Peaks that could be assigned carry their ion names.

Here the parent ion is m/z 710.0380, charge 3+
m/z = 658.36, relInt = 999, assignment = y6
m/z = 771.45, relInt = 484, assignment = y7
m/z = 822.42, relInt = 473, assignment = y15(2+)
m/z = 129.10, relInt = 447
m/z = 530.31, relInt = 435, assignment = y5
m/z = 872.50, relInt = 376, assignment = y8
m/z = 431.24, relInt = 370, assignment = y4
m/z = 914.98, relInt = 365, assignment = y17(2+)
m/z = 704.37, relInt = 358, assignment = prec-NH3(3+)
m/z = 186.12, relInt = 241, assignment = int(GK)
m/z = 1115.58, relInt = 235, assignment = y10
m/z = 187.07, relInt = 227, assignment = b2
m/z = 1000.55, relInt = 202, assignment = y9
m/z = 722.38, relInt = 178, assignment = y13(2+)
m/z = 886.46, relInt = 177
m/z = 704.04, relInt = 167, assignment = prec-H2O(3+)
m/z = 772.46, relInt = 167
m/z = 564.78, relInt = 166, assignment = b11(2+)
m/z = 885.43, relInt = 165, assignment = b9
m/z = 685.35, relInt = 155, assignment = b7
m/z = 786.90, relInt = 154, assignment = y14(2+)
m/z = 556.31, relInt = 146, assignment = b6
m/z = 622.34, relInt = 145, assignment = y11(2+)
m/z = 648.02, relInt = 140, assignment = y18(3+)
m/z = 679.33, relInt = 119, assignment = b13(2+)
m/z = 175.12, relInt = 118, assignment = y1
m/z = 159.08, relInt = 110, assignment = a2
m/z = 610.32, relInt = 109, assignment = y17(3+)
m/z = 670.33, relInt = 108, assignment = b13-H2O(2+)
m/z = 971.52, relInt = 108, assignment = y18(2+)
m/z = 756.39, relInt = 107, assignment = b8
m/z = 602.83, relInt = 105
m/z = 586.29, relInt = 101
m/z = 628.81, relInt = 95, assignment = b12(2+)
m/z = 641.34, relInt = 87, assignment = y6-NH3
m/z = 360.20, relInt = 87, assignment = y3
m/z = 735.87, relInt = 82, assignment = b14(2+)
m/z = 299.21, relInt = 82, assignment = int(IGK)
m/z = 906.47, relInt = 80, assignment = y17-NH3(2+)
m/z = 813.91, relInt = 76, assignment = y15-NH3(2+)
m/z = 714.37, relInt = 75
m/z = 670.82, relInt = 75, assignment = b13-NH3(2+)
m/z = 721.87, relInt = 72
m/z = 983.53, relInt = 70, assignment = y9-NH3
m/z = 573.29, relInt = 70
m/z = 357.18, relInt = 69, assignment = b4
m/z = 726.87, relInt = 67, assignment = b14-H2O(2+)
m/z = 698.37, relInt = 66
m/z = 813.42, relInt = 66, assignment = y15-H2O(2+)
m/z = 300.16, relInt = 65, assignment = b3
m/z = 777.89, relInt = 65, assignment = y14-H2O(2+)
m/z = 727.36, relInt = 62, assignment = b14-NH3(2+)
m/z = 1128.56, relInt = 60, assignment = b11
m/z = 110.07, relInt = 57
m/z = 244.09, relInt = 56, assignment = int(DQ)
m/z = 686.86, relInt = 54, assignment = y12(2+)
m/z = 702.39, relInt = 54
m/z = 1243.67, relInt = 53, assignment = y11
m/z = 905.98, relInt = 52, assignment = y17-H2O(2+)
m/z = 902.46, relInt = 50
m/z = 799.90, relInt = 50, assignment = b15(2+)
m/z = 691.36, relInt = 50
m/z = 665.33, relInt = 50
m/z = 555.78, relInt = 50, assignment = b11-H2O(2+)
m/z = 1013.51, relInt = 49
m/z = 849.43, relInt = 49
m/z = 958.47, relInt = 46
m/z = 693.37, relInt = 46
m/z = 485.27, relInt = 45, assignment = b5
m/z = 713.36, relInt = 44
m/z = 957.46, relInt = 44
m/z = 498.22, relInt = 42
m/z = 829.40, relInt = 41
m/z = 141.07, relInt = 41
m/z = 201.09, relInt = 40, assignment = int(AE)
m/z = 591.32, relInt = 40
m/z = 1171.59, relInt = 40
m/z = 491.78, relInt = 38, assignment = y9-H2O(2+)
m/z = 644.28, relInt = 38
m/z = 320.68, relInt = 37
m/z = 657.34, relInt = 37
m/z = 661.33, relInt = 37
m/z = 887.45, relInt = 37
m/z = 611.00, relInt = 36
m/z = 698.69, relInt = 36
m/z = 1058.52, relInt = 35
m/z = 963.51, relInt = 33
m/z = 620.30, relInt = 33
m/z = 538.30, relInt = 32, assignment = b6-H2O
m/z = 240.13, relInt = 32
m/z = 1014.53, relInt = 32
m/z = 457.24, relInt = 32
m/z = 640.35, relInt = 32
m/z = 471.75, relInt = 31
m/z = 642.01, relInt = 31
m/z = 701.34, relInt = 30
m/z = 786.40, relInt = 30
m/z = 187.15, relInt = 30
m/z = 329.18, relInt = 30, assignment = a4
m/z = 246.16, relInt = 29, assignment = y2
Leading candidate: GEIGKAEAEKDQTIQVANAR
Chance of being right: 0.99
PTMs: none | Theoretical neutral mass: 2127.0920 Da | Precursor error: +0.1 ppm | Cleavages seen: 18 of 19 | Protein: Band 7 protein (Amuc_0578, B2UPD8) | Measured neutral mass: 2127.092 Da | Order not fixed by the main ion series: G1-E2

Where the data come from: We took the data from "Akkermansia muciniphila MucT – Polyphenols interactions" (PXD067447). The sample comes from Akkermansia muciniphila ATCC BAA-835. Proteolysis: trypsin. Measured on Orbitrap Exploris 480 (HCD).